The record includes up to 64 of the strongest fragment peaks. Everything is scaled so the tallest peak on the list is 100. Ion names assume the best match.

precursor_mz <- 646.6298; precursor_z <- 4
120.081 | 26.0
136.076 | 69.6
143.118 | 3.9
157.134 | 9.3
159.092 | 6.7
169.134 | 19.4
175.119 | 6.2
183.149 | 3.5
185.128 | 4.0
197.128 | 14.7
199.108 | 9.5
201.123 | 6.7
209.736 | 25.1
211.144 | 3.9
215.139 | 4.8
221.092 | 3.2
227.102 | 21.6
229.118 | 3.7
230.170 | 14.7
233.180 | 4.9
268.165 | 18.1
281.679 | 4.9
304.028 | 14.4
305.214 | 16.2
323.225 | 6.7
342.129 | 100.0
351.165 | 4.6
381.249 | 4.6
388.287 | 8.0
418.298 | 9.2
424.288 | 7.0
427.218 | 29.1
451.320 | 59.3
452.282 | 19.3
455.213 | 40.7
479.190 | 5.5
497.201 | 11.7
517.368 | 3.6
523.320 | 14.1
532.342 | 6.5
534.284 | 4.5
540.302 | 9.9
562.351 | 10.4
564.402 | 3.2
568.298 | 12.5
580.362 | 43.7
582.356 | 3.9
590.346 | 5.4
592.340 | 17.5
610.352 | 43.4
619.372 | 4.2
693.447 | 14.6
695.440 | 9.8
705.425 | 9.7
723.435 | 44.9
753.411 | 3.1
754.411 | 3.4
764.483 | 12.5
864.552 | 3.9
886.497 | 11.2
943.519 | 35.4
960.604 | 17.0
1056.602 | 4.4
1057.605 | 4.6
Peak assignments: y1 = 451.32, y2 = 580.36, y3 = 693.45, y4 = 764.48, y6 = 960.60, b1 = 452.28, b2 = 523.32, b3 = 610.35, b4 = 723.44, b5 = 886.50, b6 = 943.52, b7 = 1056.60, y2-H2O = 562.35, y2-H2O++ = 281.68, y17-H2O++ = 1057.61, b3-H2O = 592.34, b4-H2O = 705.43, a1 = 424.29, a3 = 582.36, a4 = 695.44, int AI-CO = 157.13, int PV-CO = 169.13, int IP-CO = 183.15, int AI = 185.13, int PV = 197.13, int PE-CO = 199.11, int SI = 201.12, int IP = 211.14, int YG = 221.09, int PE = 227.10, int DI = 229.12, int GIP = 268.17, int PED = 342.13, int IPVA = 381.25, int IPED = 455.21, int PEDII = 568.30, imm(F) = 120.08, imm(Y) = 136.08, whole tag = 305.21
Suggested sequence: (tmtpro)-FASIYGIPEDIIPVAIEK(tmtpro)
Confidence: tentative
Other contenders: (tmtpro)-FASLYGIPEDIIPVAIEK(tmtpro) (tentative)
The sequence fits with Ile and with Leu.
Precursor neutral mass: 2582.490 Da

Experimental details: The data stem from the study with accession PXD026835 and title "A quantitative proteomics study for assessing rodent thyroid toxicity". Biological source: Rattus norvegicus. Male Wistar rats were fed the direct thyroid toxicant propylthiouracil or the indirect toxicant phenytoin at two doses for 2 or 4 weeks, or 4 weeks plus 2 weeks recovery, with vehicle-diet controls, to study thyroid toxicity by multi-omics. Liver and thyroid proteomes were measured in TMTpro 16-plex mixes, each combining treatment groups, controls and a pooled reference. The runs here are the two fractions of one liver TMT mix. Sample conditions: strain: Wistar (RjHan:WI), male; material: liver; fraction: 2. The digestion used trypsin. Spectra were recorded on Q Exactive HF using HCD fragmentation.